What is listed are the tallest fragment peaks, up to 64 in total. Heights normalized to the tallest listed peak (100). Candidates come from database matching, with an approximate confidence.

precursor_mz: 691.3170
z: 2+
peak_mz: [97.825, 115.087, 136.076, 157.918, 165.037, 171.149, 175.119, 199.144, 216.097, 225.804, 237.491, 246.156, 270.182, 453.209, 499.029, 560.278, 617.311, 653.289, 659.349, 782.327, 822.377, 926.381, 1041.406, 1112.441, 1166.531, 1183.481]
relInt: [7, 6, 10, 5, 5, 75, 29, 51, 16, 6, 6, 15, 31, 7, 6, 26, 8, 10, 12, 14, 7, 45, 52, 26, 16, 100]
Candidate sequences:
* VVAADGSEAEYDR - confident
Formula: C57H88N16O24; Calculated monoisotopic mass: 1380.6157 Da; Matched intensity: 76%; Cleavages seen: 8 of 12; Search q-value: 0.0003; Observed mass: 1380.619 Da
Peak labels:
  175.119 y1
  453.209 y3
  653.289 y5
  782.327 y6
  926.381 y8
  1041.406 y9
  1112.441 y10
  1183.481 y11
  199.144 b2
  270.182 b3
  171.149 a2
  136.076 imm. Y

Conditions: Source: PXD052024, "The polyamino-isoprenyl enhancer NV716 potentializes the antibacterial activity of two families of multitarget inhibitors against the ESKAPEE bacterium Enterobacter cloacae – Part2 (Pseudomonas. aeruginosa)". The sample analysed here came from Pseudomonas aeruginosa BWHPSA046. Sample details: strain: PAO1; material: total cell lysate; extract: streptavidin enrichment of desthiobiotin-clicked proteins. Proteins were subjected to digestion with trypsin. Recorded on Q Exactive Plus. The peak lists were processed by MaxQuant, which moves fragments of known charge to their 1+ m/z.